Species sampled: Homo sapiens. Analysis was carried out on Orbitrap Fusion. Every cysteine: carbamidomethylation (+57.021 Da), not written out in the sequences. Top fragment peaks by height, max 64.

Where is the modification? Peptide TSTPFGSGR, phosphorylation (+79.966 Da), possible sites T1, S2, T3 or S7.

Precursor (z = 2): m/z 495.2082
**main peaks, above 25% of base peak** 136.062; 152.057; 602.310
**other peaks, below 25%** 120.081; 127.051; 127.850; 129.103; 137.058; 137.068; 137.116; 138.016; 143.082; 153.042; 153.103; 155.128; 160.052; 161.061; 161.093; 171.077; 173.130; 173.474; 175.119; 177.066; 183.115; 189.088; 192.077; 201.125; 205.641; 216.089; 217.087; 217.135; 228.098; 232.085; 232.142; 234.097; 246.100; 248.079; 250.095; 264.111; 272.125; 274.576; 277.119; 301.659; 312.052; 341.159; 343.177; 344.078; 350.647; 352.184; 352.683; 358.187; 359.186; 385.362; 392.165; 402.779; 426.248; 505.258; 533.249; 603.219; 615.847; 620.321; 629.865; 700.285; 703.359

Evidence: y6^2 at 350.647 and y6 at 700.285. Fits S7. Does not fit T3. With the modification on S7 there is a fit to b2 at 189.088, y6^2 at 350.647 and y6 at 700.285; with it on S2 there is not. The ions b2 at 189.088, y6^2 at 350.647 and y6 at 700.285 fit S7 and not T1. The site is S7, and the peptide is written TSTPFGS[+79.9663]GR.

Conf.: 99%
Fragment ions: 175.12 [y1]; 232.14 [y2]; 700.29 [y6]; 350.65 [y6^2]; 189.09 [b2]; 358.19 [y4-H3PO4]; 505.26 [y5-H3PO4]; 602.31 [y6-H3PO4]; 301.66 [y6-H3PO4^2]; 703.36 [y7-H3PO4]; 352.18 [y7-H3PO4^2]; 392.17 [y7-H2O^2]; 171.08 [b2-H2O]; 272.13 [b3-H2O]; 161.09 [a2]; 120.08 [immonium F]; 359.19 [y4-H3PO4+i]